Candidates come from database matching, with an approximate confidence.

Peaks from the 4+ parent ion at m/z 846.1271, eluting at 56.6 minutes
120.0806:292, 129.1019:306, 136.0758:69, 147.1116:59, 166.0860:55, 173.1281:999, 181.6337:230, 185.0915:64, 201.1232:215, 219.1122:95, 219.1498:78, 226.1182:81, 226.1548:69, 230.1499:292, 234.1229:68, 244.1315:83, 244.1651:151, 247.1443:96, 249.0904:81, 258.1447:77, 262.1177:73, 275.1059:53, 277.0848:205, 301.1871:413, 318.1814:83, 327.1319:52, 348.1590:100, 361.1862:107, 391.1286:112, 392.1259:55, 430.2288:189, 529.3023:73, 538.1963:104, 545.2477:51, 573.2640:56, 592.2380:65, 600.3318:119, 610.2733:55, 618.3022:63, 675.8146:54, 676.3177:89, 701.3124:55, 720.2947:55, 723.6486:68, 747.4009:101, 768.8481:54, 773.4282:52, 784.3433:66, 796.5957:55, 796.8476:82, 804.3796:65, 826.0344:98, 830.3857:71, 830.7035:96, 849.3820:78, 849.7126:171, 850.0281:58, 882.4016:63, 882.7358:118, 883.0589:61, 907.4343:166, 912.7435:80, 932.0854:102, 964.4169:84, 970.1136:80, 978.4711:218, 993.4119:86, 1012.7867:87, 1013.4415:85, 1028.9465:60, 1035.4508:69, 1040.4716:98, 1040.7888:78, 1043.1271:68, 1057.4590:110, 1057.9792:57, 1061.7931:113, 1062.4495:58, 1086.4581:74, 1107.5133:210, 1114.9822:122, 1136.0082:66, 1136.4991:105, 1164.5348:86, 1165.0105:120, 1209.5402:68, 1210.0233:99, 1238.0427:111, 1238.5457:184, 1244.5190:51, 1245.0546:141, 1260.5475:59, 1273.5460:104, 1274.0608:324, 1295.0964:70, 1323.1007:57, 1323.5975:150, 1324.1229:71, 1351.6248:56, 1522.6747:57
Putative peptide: TVM(ox)ENFVAFVD(cam)KC(cam)C(cam)AADDKEAC(cam)FAVEGPK
Reliability: very low
Next best: TVM(ox)ENFVAFVDK(cam)C(cam)C(cam)AADDKEAC(cam)FAVEGPK - very low; TVM(ox)E(cam)NFVAFVDKC(cam)C(cam)AADDKEAC(cam)FAVEGPK - very low
Peak annotations under the best match: immonium F = 120.0806, y1-H2O = 129.1019, y1 = 147.1116, a2 = 173.1281, b2 = 201.1232, y2-H2O = 226.1548, y2 = 244.1651, y3 = 301.1871, FVA internal = 318.1814, b3 = 348.1590, NFV internal = 361.1862, M(ox)EN internal = 391.1286, y4 = 430.2288, y5 = 529.3023, M(ox)ENF internal = 538.1963, y10-H2O 2+ = 545.2477, y6 = 600.3318, y11 2+ = 618.3022, y12 2+ = 675.8146, b6-H2O = 720.2947, y7 = 747.4009, y14 2+ = 768.8481, y15 2+ = 804.3796, y8 = 907.4343, y17 2+ = 964.4169, y9 = 978.4711, y10 = 1107.5133, b21 2+ = 1238.0427, b21 2+ 13C = 1238.5457

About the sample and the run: Species: Mus musculus. Conditions of this sample: material: keratinocytes; genotype: Cre-inducible TurboID-MAP3K1 transgenic. Proteolysis was carried out with trypsin. Instrument: Orbitrap Eclipse; fragmentation: HCD.